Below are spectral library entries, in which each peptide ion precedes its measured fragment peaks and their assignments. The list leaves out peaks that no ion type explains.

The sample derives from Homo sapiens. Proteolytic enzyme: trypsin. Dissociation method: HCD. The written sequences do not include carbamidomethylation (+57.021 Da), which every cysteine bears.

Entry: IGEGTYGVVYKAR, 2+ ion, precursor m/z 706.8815
m/z:136.076 height:0.050 id:immonium Y
m/z:143.119 height:0.021 id:a2
m/z:159.077 height:0.031 id:internal GT
m/z:171.113 height:0.210 id:b2
m/z:175.119 height:0.106 id:y1
m/z:187.072 height:0.130 id:internal GE
m/z:221.093 height:0.030 id:internal YG
m/z:244.093 height:0.107 id:internal GEG
m/z:246.157 height:0.095 id:y2
m/z:292.167 height:0.023 id:internal YK
m/z:300.155 height:0.082 id:b3
m/z:345.140 height:0.044 id:internal GEGT
m/z:357.178 height:0.030 id:b4
m/z:357.223 height:0.022 id:y3-NH3
m/z:374.253 height:0.114 id:y3
m/z:440.216 height:0.110 id:b5-H2O
m/z:478.277 height:0.072 id:y8++
m/z:528.798 height:0.046 id:y9++
m/z:537.315 height:0.330 id:y4
m/z:557.307 height:0.156 id:y10++
m/z:612.826 height:0.083 id:y11-H2O++
m/z:621.831 height:0.141 id:y11++
m/z:636.384 height:0.466 id:y5
m/z:641.339 height:0.038 id:y12-H2O++
m/z:650.339 height:0.336 id:y12++
m/z:697.877 height:0.161 id:prec-H2O++
m/z:698.373 height:0.172 id:prec-NH3++
m/z:735.458 height:0.203 id:y6
m/z:775.442 height:0.032 id:y7-NH3
m/z:792.474 height:1.000 id:y7
m/z:955.538 height:0.767 id:y8
m/z:1056.596 height:0.194 id:y9
m/z:1095.599 height:0.036 id:y10-H2O
m/z:1113.608 height:0.446 id:y10
m/z:1242.646 height:0.105 id:y11
m/z:1281.672 height:0.048 id:y12-H2O
m/z:1299.664 height:0.240 id:y12
How sure: 99%

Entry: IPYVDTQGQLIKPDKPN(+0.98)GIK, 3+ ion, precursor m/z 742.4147
m/z:129.103 height:0.515 id:y1-H2O
m/z:130.087 height:0.121 id:y1-NH3
m/z:136.076 height:0.258 id:immonium Y
m/z:147.113 height:0.196 id:y1
m/z:183.150 height:0.207 id:a2
m/z:186.089 height:0.053 id:internal QG
m/z:211.145 height:0.217 id:b2
m/z:233.129 height:0.448 id:internal PY-CO
m/z:235.146 height:0.095 id:internal YV-CO
m/z:261.124 height:0.382 id:internal PY
m/z:263.141 height:0.041 id:internal YV
m/z:317.219 height:0.274 id:y3
m/z:341.185 height:0.065 id:internal KPD
m/z:360.193 height:0.113 id:internal PYV
m/z:374.209 height:0.079 id:b3
m/z:432.247 height:0.050 id:y4
m/z:435.242 height:0.047 id:y8++
m/z:475.219 height:0.070 id:internal PYVD
m/z:499.293 height:0.060 id:y9++
m/z:529.300 height:0.219 id:y5
m/z:588.306 height:0.050 id:b5
m/z:657.398 height:0.123 id:y6
m/z:704.719 height:0.661 id:y19+++
m/z:705.052 height:1.000 id:y19+++ isotope
m/z:727.402 height:0.046 id:b13++
m/z:768.941 height:0.054 id:y14++
m/z:819.470 height:0.153 id:y15++
m/z:851.462 height:0.080 id:y8-H2O
m/z:867.980 height:0.043 id:y16-H2O++
m/z:868.484 height:0.084 id:y16-H2O++ isotope
m/z:869.476 height:0.394 id:y8
m/z:876.983 height:0.299 id:y16++
m/z:877.482 height:0.378 id:y16++ isotope
m/z:917.507 height:0.060 id:y17-H2O++
m/z:918.009 height:0.110 id:y17-NH3++
m/z:926.515 height:0.437 id:y17++
m/z:997.568 height:0.119 id:y9
m/z:999.050 height:0.040 id:y18-H2O++
m/z:999.550 height:0.077 id:y18-H2O++ isotope
m/z:1002.498 height:0.113 id:b9
m/z:1008.049 height:0.319 id:y18++
m/z:1056.572 height:0.073 id:y19++
m/z:1057.076 height:0.154 id:y19++ isotope
m/z:1110.664 height:0.058 id:y10
m/z:1115.575 height:0.084 id:b10
How sure: 99%

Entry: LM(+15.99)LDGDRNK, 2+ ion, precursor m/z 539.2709
m/z:129.102 height:0.080 id:y1-H2O
m/z:130.087 height:0.037 id:y1-NH3
m/z:147.113 height:0.064 id:y1
m/z:197.129 height:0.253 id:b2-CH4SO
m/z:233.132 height:0.081 id:a2
m/z:261.127 height:0.522 id:b2
m/z:261.156 height:0.026 id:y2
m/z:310.212 height:0.029 id:b3-CH4SO
m/z:374.211 height:0.039 id:b3
m/z:376.154 height:0.029 id:internal M(+15.99)LD
m/z:409.212 height:0.088 id:y7++
m/z:417.257 height:0.108 id:y3
m/z:425.239 height:0.042 id:b4-CH4SO
m/z:450.730 height:0.210 id:y8-CH4SO++
m/z:473.726 height:0.026 id:y8-H2O++
m/z:482.729 height:0.283 id:y8++
m/z:489.235 height:0.027 id:b4
m/z:507.273 height:0.619 id:prec-CH4SO++
m/z:572.280 height:0.037 id:y5-NH3
m/z:589.306 height:0.443 id:y5
m/z:686.322 height:0.048 id:y6-H2O
m/z:687.309 height:0.053 id:y6-NH3
m/z:704.333 height:0.496 id:y6
m/z:799.407 height:0.082 id:y7-H2O
m/z:800.396 height:0.083 id:y7-NH3
m/z:817.417 height:1.000 id:y7
m/z:900.453 height:0.109 id:y8-CH4SO
m/z:964.452 height:0.078 id:y8
How sure: 99%

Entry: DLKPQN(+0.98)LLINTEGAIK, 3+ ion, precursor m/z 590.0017
m/z:129.102 height:0.293 id:y1-H2O
m/z:130.087 height:0.034 id:y1-NH3
m/z:147.113 height:0.116 id:y1
m/z:201.124 height:0.210 id:a2
m/z:216.098 height:0.040 id:internal NT
m/z:226.118 height:0.046 id:internal PQ
m/z:228.135 height:0.031 id:internal IN
m/z:229.118 height:0.048 id:b2
m/z:260.197 height:0.080 id:y2
m/z:341.147 height:0.142 id:internal PQN(+0.98)
m/z:349.180 height:0.034 id:b6++
m/z:357.213 height:0.030 id:b3
m/z:357.692 height:0.030 id:y7-H2O++
m/z:358.186 height:0.034 id:y7-NH3++
m/z:388.254 height:0.192 id:y4
m/z:405.724 height:0.038 id:b7++
m/z:454.230 height:0.135 id:internal PQN(+0.98)L
m/z:469.241 height:0.041 id:internal KPQN(+0.98)
m/z:499.289 height:0.030 id:y5-H2O
m/z:517.298 height:0.109 id:y5
m/z:567.316 height:0.121 id:b10-NH3++
m/z:582.321 height:0.170 id:b5
m/z:618.346 height:0.304 id:y6
m/z:679.346 height:0.037 id:b6-H2O
m/z:697.354 height:0.523 id:b6
m/z:714.379 height:0.114 id:y7-H2O
m/z:715.354 height:0.192 id:y7-NH3
m/z:732.389 height:1.000 id:y7
m/z:792.429 height:0.115 id:b7-H2O
m/z:810.439 height:0.605 id:b7
m/z:827.462 height:0.041 id:y8-H2O
m/z:828.453 height:0.105 id:y8-NH3
m/z:845.474 height:0.596 id:y8
m/z:905.507 height:0.041 id:b8-H2O
m/z:923.523 height:0.412 id:b8
m/z:958.559 height:0.181 id:y9
How sure: 95%

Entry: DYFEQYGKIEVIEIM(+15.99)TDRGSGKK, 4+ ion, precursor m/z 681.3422
m/z:101.071 height:0.079 id:immonium Q
m/z:102.055 height:0.072 id:immonium E
m/z:120.081 height:0.574 id:immonium F
m/z:129.102 height:0.574 id:y1-H2O
m/z:130.086 height:0.141 id:y1-NH3
m/z:136.076 height:0.436 id:immonium Y
m/z:147.113 height:0.157 id:y1
m/z:186.124 height:0.139 id:internal GK
m/z:201.123 height:0.059 id:internal EV-CO
m/z:215.139 height:0.104 id:internal IE-CO
m/z:229.118 height:0.043 id:internal EV
m/z:240.097 height:0.055 id:internal EQ-H2O
m/z:243.134 height:0.112 id:internal IE
m/z:249.123 height:0.127 id:internal FE-CO
m/z:251.102 height:1.000 id:a2
m/z:258.107 height:0.050 id:internal EQ
m/z:277.118 height:0.124 id:internal FE
m/z:279.097 height:0.187 id:b2
m/z:342.202 height:0.055 id:internal IEV
m/z:349.187 height:0.044 id:internal YGK
m/z:405.176 height:0.075 id:internal FEQ
m/z:426.164 height:0.039 id:b3
m/z:522.792 height:0.049 id:y10-CH4SO++
m/z:554.793 height:0.052 id:y10++
m/z:587.317 height:0.038 id:y11-CH4SO++
m/z:619.311 height:0.054 id:y11++
m/z:632.385 height:0.056 id:y6
m/z:643.854 height:0.061 id:y12-CH4SO++
m/z:675.857 height:0.053 id:y12++
m/z:725.391 height:0.045 id:y13++
m/z:757.913 height:0.052 id:y14-CH4SO++
m/z:789.912 height:0.052 id:y14++
m/z:814.454 height:0.053 id:y15-CH4SO++
m/z:846.459 height:0.049 id:y15++
m/z:848.451 height:0.081 id:y8
m/z:931.496 height:0.097 id:y9-CH4SO
m/z:995.490 height:0.073 id:y9
m/z:1044.576 height:0.080 id:y10-CH4SO
m/z:1173.615 height:0.065 id:y11-CH4SO
How sure: 99%